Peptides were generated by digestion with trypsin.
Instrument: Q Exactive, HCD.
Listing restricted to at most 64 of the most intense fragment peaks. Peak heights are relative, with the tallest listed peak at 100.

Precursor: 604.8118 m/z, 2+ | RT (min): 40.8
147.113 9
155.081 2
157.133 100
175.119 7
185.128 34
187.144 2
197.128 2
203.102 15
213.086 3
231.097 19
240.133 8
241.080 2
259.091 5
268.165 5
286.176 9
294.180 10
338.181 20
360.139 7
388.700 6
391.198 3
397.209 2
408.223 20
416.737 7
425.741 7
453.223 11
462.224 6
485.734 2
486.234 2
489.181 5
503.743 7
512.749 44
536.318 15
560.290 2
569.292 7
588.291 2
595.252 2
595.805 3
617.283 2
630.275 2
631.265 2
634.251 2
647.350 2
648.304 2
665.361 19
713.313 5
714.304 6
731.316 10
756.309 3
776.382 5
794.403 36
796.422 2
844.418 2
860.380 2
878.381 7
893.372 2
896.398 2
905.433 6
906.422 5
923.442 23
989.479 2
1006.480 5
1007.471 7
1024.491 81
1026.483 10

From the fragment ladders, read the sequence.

The precursor sits at m/z 604.8118 with charge 2+, so the neutral mass is 1207.609 Da.

y ladder (C-terminus first), start = water + proton (19.018):
y1 147.113: +128.095 = K
y2 294.180: +147.067 = F
y3 408.223: +114.043 = N
y4 536.318: +128.095 = K
y5 665.361: +129.043 = E
y6 794.403: +129.042 = E
y7 923.442: +129.039 = E
y8 1024.491: +101.049 = T
From the final y ion to the full peptide (MH+): 184.13 = perhaps A + L/I (order unknown)

b series | from N-terminus | start H+ (1.007):
b2 185.128: +184.121 = perhaps A + L/I (order unknown)
b3 286.176: +101.048 = T

What the steps support is <184.121>TEEEKNFK; they leave the rest open.

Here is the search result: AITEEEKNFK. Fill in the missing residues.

Gap 184.121 -> AI (184.121)
Total: 1207.608 Da calculated, 1207.609 Da from the precursor.

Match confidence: 99%
Peak labels: 147.113 (y1) | 157.133 (a2) | 185.128 (b2) | 203.102 (int TE-CO) | 213.086 (int TE-H2O) | 231.097 (int TE) | 241.080 (int EE-H2O) | 259.091 (int EE) | 268.165 (b3-H2O) | 286.176 (b3) | 294.180 (y2) | 360.139 (int TEE) | 388.700 (y6-H2O 2+) | 391.198 (y3-NH3) | 397.209 (b4-H2O) | 408.223 (y3) | 453.223 (y7-H2O 2+) | 462.224 (y7 2+) | 489.181 (int TEEE) | 503.743 (y8-H2O 2+) | 512.749 (y8 2+) | 536.318 (y4) | 560.290 (y9-H2O 2+) | 569.292 (y9 2+) | 595.805 (prec-H2O 2+) | 647.350 (y5-H2O) | 665.361 (y5) | 794.403 (y6) | 905.433 (y7-H2O) | 906.422 (y7-NH3) | 923.442 (y7) | 1006.480 (y8-H2O) | 1007.471 (y8-NH3) | 1024.491 (y8)